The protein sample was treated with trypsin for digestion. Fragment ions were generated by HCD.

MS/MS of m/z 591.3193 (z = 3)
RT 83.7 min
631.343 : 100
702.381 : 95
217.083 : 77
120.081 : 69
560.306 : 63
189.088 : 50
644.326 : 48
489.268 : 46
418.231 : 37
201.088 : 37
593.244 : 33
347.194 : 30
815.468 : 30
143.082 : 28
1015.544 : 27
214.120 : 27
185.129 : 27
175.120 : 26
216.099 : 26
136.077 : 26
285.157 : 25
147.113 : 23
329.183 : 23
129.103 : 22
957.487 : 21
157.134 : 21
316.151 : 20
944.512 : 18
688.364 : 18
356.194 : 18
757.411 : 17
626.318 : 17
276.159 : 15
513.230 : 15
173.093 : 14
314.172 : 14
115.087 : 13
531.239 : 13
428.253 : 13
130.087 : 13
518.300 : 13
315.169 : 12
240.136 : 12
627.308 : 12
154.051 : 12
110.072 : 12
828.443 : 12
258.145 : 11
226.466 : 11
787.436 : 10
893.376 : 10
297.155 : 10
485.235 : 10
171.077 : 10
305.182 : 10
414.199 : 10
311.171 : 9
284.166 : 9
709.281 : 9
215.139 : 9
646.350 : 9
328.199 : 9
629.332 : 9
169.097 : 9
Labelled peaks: 115.087: internal AA-CO | 129.103: y1-H2O | 130.087: y1-NH3 | 143.082: internal AA | 147.113: y1 | 157.134: internal IA-CO | 173.093: internal AE-CO | 185.129: internal IA | 189.088: a2 | 201.088: internal AE | 214.120: internal AAA | 216.099: internal SQ | 217.083: b2 | 258.145: y2-H2O | 276.159: y2 | 285.157: internal AAAA | 297.155: internal VSQ-H2O | 314.172: internal IAE | 315.169: internal VSQ | 316.151: b3 | 329.183: y3-H2O | 347.194: y3 | 418.231: y4 | 428.253: internal VSQL | 489.268: y5 | 513.230: b5-H2O | 531.239: b5 | 560.306: y6 | 626.318: b6-H2O | 631.343: y7 | 644.326: b6 | 702.381: y8 | 757.411: b7 | 815.468: y9 | 828.443: b8 | 944.512: y10 | 957.487: b9 | 1015.544: y11
Putative peptide: SEVSQLIAELAAAAAAEK
Estimated confidence: very high, 99%
Modified residues: none
Molecular formula: C76H130N20O28
Calculated mass: 1770.9363 Da
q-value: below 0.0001
Observed mass: 1770.936 Da